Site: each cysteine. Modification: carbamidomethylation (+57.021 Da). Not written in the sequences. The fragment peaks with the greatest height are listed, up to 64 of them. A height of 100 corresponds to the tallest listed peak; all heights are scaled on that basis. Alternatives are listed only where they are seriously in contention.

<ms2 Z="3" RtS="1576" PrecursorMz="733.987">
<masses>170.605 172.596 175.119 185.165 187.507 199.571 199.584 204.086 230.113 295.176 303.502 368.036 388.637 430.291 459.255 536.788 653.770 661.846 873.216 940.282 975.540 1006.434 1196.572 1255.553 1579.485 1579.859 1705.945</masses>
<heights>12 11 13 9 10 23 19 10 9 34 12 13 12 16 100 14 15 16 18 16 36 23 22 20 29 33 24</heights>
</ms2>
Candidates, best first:
1. TQSDSEISTGTSDETSDPNTK [0.60]
Measured neutral mass: 2198.939 Da
Assigned peaks: y4 at 459.255 | b10 at 1006.434 | b2 at 230.113

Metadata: organism=Schistosoma mansoni. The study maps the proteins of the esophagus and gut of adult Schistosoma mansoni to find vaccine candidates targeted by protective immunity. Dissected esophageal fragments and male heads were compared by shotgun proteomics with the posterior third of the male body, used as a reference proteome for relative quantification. Enzyme: trypsin.